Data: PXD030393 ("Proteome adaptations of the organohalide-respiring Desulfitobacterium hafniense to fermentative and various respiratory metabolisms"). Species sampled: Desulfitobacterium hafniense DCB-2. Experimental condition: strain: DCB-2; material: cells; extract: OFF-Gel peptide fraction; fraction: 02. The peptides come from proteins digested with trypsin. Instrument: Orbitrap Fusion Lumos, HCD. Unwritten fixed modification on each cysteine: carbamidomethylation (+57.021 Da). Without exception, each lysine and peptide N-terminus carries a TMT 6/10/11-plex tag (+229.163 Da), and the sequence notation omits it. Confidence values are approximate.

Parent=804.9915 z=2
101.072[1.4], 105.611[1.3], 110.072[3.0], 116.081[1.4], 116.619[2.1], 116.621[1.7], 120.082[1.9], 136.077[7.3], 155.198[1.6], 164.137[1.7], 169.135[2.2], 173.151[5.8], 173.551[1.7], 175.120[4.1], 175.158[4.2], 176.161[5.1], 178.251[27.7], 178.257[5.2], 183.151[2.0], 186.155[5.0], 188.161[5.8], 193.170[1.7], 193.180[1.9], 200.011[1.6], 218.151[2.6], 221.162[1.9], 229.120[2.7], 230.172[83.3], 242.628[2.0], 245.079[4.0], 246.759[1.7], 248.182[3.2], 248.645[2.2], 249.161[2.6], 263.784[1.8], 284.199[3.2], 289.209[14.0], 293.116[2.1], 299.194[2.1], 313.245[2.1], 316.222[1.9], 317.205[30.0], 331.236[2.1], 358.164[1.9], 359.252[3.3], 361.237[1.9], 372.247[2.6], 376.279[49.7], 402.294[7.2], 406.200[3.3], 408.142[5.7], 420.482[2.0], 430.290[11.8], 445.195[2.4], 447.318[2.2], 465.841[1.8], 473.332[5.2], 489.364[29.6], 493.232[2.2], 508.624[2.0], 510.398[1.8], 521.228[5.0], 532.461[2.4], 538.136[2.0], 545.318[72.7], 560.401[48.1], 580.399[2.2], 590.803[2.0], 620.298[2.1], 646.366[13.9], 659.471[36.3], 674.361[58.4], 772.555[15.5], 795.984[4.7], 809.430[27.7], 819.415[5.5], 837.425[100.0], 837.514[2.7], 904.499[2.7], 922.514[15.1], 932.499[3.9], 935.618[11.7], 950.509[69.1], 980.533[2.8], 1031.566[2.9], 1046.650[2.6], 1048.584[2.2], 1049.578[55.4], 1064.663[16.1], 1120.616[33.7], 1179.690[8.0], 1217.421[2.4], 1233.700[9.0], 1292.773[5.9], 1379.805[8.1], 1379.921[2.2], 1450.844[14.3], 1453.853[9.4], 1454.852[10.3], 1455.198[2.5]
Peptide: TVDEYAVIIK
How sure: 0.99
Chemical formula: C69[13C]8H127N13[15N]2O21 | Backbone bonds with an ion: 6 of 9 | Species: Desulfitobacterium hafniense | Precursor neutral mass: 1607.968 Da
Peak labels:
ion	m/z
immonium Y	136.077
intact tag	230.172
internal DE	245.079
internal AVI	284.199
internal EY	293.116
y1-NH3	359.252
y1	376.279
a2	402.294
internal DEY	408.142
b2	430.290
y2	489.364
b3	545.318
a4	646.366
b4	674.361
y5	772.555
parent-H2O 2+	795.984
a5	809.430
b5-H2O	819.415
b5	837.425
y6	935.618
y7-H2O	1046.650
y7	1064.663
b8	1120.616
y8	1179.690
b9	1233.700